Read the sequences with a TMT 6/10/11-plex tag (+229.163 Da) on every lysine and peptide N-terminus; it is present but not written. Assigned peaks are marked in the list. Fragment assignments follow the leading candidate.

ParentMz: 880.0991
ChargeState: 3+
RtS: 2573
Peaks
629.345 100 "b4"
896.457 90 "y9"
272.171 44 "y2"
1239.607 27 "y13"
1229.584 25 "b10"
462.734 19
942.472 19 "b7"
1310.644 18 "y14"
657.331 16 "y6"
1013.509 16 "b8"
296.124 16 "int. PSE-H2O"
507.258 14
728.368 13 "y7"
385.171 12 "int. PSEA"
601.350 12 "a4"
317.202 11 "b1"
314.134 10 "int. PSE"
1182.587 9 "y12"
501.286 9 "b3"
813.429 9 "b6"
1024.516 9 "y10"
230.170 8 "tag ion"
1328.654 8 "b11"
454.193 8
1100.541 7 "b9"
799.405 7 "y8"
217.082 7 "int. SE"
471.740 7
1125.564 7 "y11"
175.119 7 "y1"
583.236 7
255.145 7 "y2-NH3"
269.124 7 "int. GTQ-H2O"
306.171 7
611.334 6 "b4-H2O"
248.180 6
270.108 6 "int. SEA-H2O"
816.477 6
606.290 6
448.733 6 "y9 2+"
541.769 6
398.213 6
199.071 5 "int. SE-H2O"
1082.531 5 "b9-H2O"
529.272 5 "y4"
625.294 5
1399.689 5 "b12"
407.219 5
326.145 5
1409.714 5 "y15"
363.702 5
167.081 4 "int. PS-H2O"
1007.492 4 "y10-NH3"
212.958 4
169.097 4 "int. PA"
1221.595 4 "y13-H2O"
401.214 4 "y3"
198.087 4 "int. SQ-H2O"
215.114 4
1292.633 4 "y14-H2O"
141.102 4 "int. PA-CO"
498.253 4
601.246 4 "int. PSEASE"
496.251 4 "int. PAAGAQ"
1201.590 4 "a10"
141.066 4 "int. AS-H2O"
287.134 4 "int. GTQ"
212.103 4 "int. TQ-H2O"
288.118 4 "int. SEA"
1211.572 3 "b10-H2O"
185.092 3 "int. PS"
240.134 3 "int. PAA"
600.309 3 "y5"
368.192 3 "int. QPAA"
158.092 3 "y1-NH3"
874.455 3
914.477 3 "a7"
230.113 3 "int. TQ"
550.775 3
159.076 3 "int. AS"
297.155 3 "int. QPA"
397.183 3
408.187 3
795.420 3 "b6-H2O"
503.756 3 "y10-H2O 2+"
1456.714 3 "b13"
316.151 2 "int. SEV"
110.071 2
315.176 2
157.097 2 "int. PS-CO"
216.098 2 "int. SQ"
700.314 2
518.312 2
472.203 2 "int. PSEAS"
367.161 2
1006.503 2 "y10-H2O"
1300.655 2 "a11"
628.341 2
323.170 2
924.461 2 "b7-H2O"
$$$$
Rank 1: SPSQPSEASEVAGGTQPAAGAQEPR 0.99
Modified residues: only the fixed ones
Calculated monoisotopic mass: 2637.2833 Da
Precursor error: -3.0 ppm
Share of listed intensity explained: 82%
Bonds covered: 22 of 24
Protein match: Bridging integrator 1 (BIN1, A0A3Q2IC97)
Neutral mass: 2637.275 Da
Order taken from the database: P2-S3, P5-S6

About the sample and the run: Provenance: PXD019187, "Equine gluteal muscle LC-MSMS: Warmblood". Sample: Equus caballus. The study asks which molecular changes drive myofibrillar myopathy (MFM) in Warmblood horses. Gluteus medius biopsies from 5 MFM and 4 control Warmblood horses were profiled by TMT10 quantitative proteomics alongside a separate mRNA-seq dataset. Conditions of this sample: strain: Warmblood; material: gluteus medius muscle; mixed groups: myofibrillar myopathy and control horses in one TMT10 set; extract: RIPA buffer protein extract, tryptic peptides. Proteolytic enzyme: trypsin. The mass spectrometer was Q Exactive HF.